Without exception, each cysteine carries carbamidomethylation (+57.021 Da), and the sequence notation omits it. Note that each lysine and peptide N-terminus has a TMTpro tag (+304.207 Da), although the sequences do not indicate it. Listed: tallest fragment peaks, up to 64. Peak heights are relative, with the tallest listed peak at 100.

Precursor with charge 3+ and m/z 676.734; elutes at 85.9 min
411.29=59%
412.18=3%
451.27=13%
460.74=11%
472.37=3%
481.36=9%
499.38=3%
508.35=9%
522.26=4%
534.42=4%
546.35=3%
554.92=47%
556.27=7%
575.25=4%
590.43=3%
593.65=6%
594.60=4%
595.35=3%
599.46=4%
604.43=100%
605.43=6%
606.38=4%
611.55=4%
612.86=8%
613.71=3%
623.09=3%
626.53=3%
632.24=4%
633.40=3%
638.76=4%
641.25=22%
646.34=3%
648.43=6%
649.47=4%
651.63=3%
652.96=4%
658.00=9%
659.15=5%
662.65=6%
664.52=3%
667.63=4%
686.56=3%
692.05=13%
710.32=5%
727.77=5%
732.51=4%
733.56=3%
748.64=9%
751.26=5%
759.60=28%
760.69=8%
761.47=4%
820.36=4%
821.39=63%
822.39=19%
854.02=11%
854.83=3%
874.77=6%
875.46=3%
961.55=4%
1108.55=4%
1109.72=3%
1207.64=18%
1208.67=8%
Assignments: 451.27 y1, 508.35 y2, 821.39 y5, 411.29 y5²⁺, 460.74 y6²⁺, 534.42 y7²⁺, 641.25 y9²⁺, 961.55 b6, 481.36 b6²⁺, 1108.55 b7, 554.92 b7²⁺, 1207.64 b8, 604.43 a3 or b8²⁺, 822.39 y5 iso1, 1109.72 b7 iso1, 1208.67 b8 iso1
Ranking: {"LTLDTIFVPN[+0.9840]TGK": 0.95}
Theoretical neutral mass: 2027.1800 Da | Share of listed intensity explained: 61% | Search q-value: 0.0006 | Protein: Non-selective voltage-gated ion channel VDAC3 (VDAC3, Q9Y277) | Residues: 97-109 | Species: Homo sapiens | Measured neutral mass: 2027.180 Da | Residues whose order the peaks leave open: L1-D4, T5-I6, P9-T11

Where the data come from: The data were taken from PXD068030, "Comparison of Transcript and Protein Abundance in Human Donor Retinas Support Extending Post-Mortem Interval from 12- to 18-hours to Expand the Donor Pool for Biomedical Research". organism=Homo sapiens. Digestion was done with trypsin. Precursors were fragmented using CID; instrument: Orbitrap Eclipse. Fragments were measured at unit resolution, so match them within 0.5 m/z.